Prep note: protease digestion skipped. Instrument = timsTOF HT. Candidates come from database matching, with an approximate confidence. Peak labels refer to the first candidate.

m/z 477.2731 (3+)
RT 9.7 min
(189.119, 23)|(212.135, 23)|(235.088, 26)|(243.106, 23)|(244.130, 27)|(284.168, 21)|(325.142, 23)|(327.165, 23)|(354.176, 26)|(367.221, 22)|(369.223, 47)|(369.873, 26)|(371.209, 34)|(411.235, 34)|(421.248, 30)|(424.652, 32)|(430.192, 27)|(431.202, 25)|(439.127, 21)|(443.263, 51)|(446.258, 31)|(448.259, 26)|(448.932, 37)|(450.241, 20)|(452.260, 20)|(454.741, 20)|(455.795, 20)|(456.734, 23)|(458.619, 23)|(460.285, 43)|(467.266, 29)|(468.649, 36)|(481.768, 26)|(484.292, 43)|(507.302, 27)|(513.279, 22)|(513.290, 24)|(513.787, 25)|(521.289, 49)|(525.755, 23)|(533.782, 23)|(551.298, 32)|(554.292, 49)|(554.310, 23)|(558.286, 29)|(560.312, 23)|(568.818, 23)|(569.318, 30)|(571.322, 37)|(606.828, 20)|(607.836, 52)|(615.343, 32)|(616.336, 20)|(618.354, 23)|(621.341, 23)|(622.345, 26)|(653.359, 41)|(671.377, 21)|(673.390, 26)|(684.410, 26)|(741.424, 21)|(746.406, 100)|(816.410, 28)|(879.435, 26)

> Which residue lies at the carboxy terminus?
Glycine, G.

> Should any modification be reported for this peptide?
No, none.

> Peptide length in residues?
Length: 13 residues.

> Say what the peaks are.
446.258 is y4 | 746.406 is y7 +GDK | 551.298 is y10++ +NQI | 615.343 is y11++ +K | 448.259 is y12+++ +L | 443.263 is b4 | 571.322 is b5 +Q | 684.410 is b6 +I | 741.424 is b7 +G | 371.209 is b7++ | 621.341 is b11++ | 671.377 is y6-H2O | 421.248 is y8-H2O++ | 606.828 is y11-NH3++ | 554.292 is b5-NH3 | 430.192 is int. GDKE

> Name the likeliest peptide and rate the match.
SLKNQIGDKEKLG
Confidence: 99%